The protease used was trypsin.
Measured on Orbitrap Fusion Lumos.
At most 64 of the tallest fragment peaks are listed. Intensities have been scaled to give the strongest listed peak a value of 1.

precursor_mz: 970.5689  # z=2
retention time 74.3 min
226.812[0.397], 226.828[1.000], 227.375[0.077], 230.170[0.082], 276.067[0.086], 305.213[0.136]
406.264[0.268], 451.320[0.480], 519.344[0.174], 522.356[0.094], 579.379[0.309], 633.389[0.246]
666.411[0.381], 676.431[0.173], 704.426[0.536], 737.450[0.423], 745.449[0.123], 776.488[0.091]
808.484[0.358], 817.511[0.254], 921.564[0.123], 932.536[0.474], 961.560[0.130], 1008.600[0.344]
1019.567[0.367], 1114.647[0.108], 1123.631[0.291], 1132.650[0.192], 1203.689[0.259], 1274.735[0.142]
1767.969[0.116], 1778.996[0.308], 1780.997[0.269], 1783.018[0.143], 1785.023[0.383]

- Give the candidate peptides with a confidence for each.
    (tmtpro)-TLNAIDSLAASGAK(tmtpro) (very strong, 99%)

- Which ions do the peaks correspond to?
  305.21 cleaved tag | 406.26 b1 | 451.32 y1 | 519.34 b2 | 522.36 y2 | 579.38 y3 | 633.39 b3 | 666.41 y4 | 676.43 a4 | 704.43 b4 | 737.45 y5 | 808.48 y6 | 817.51 b5 | 921.56 y7 | 932.54 b6 | 961.56 precursor-H2O^2+ | 1008.60 y8 | 1019.57 b7 | 1114.65 b8-H2O | 1123.63 y9 | 1132.65 b8 | 1203.69 b9 | 1274.74 b10